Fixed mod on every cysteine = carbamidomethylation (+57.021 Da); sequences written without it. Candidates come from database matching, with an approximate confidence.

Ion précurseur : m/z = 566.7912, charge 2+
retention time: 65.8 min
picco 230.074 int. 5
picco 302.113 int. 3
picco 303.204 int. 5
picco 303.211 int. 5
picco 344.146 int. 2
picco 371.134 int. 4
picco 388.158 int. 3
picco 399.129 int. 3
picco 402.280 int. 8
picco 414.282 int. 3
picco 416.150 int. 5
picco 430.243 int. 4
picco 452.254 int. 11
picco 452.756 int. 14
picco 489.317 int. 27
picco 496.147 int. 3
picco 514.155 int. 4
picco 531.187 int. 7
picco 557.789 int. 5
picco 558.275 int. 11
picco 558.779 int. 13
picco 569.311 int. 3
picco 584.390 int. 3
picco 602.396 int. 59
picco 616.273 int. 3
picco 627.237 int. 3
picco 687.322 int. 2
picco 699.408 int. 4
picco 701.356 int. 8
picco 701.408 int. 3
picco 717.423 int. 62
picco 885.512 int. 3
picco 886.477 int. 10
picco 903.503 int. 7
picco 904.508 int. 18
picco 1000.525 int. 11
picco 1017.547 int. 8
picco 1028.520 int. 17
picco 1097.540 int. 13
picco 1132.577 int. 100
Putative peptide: DNWDLSVKR
Posterior probability: 99%
Theoretical neutral mass: 1131.5673 Da; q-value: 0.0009; Termini: one end was not made by the enzyme
Labelled peaks: parent = 1132.58, y6 = 717.42, y5 = 602.40, y4 = 489.32, parent-NH3²⁺ iso1 = 558.78, y7²⁺ = 452.25, parent-NH3²⁺ = 558.28, y8-NH3 = 1000.53, y7-NH3 = 886.48, y8 = 1017.55, y3 = 402.28, y7 = 903.50, b4 = 531.19, parent-H2O²⁺ = 557.79, y2 = 303.21, b2 = 230.07, b3 = 416.15, b4-NH3 = 514.16, y6-H2O = 699.41, b3-NH3 = 399.13, a3 = 388.16, y5-H2O = 584.39, int. WD = 302.11, b5-NH3 = 627.24

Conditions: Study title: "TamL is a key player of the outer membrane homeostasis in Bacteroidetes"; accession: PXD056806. The material is from Flavobacterium johnsoniae. Experimental condition: medium: CYE medium. enzyme=trypsin. Data acquired on timsTOF Pro.